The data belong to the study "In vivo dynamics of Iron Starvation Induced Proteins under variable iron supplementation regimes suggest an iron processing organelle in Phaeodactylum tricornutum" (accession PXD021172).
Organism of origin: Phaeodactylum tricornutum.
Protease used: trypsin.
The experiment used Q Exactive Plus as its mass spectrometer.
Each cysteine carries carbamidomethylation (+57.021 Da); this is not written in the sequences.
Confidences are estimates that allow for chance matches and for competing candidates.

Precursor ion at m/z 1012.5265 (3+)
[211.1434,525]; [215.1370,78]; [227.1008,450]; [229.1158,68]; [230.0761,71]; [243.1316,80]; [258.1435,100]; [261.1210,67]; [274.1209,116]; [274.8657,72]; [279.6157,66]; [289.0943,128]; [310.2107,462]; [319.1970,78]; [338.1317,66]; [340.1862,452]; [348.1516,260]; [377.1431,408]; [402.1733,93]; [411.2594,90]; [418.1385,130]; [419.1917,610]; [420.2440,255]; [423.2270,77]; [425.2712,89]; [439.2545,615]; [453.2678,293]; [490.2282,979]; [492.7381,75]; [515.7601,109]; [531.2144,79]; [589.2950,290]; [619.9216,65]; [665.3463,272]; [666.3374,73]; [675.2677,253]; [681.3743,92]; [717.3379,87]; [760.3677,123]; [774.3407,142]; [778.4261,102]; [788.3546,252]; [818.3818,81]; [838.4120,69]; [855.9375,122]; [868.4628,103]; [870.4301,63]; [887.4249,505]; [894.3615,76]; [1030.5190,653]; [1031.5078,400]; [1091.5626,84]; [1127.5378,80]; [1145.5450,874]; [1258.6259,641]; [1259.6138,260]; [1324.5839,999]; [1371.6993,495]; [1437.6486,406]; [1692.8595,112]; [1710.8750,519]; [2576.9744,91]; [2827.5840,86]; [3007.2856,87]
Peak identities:
258.1435  internal SGL
274.1209  b2
310.2107  internal LVP
319.1970  y3
340.1862  internal PEI
402.1733  b3
418.1385  internal CQE
420.2440  y4
439.2545  internal PIVE
453.2678  internal PEIL
515.7601  y10²⁺
531.2144  b4
665.3463  internal PIVEPE
675.2677  b6
681.3743  internal PEILID
760.3677  a7
788.3546  b7
855.9375  y16²⁺
887.4249  b8
1030.5190  y10
1127.5378  y11-H2O
1145.5450  y11
1258.6259  y12
1371.6993  y13
1692.8595  y16-H2O
1710.8750  y16
Candidates:
1. ICQESGLVPIVEPEILIDGTH[Oxidation]DLATTAK	0.35